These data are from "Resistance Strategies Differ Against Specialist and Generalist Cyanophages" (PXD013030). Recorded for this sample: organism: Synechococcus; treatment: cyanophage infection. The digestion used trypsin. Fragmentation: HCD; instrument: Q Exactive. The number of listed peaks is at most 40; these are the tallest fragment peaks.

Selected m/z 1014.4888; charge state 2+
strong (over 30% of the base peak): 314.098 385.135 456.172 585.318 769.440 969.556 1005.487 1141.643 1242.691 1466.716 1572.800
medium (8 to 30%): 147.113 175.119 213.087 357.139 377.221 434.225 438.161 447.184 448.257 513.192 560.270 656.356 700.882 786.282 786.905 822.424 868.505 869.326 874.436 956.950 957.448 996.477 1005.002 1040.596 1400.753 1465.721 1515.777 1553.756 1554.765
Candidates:
1. TN[Ammonia-loss]DAAGDGTTTATVLAHAMVK (0.70)
2. none of these (0.30)
Fragment assignments:
b4 385.14
b5 456.17
parent-18^2 1005.49
b3 314.10
y12 1242.69
y16 1572.80
y9 969.56
y11 1141.64
y7 769.44
y5 585.32
y6 656.36
y10 1040.60
y14 1400.75
y16^2 786.91
y14^2 700.88
y4 448.26
y1 147.11
y17^2 822.42
y8 868.51
y15 1515.78
b10-18 869.33
a4 357.14
b9 786.28
b5-18 438.16
b6 513.19
y3 377.22